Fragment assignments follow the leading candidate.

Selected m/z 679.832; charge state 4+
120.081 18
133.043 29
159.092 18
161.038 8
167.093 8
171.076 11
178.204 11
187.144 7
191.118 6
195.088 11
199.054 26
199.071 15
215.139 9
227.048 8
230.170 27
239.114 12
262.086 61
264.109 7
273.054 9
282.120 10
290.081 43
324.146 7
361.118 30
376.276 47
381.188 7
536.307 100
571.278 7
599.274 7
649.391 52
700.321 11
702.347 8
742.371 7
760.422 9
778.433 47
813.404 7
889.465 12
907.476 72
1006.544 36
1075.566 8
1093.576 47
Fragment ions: 376.28 y1, 536.31 y2, 649.39 y3, 778.43 y4, 907.48 y5, 1006.54 y6, 1093.58 y7, 290.08 b2, 361.12 b3, 760.42 y4-H2O, 889.47 y5-H2O, 1075.57 y7-H2O, 742.37 y11-H2O^2+, 599.27 b10-H2O^2+, 133.04 a1, 262.09 a2, 167.09 internal GH-CO, 187.14 internal TI-CO, 195.09 internal GH, 215.14 internal TI, 239.11 internal HT, 264.11 internal GHS-H2O, 282.12 internal GHS, 324.15 internal WH, 381.19 internal GHSV, 120.08 F immonium, 159.09 W immonium, 230.17 intact tag
Sequence: C[+57.0215]EAFGWHTIIVDGHSVEELC[+57.0215]K[+229.1629] - 0.90
Mods: carbamidomethylation on C1, carbamidomethylation on C20 and a TMT 6/10/11-plex tag on K21
Calculated monoisotopic mass: 2715.2988 Da
Explained intensity: 85%
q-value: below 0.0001
From protein: Transketolase (Tkt, P40142)
Measured neutral mass: 2715.299 Da
Order not fixed by the main ion series: C1-E2, F4-H14

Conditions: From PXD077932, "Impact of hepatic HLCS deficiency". The sample under study is from Mus musculus. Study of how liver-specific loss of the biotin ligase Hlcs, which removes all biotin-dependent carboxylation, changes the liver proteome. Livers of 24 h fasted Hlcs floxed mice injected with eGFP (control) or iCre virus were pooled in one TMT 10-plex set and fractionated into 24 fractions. Digestion enzyme: trypsin. For these measurements the instrument was Orbitrap Fusion Lumos and fragmentation was done by HCD.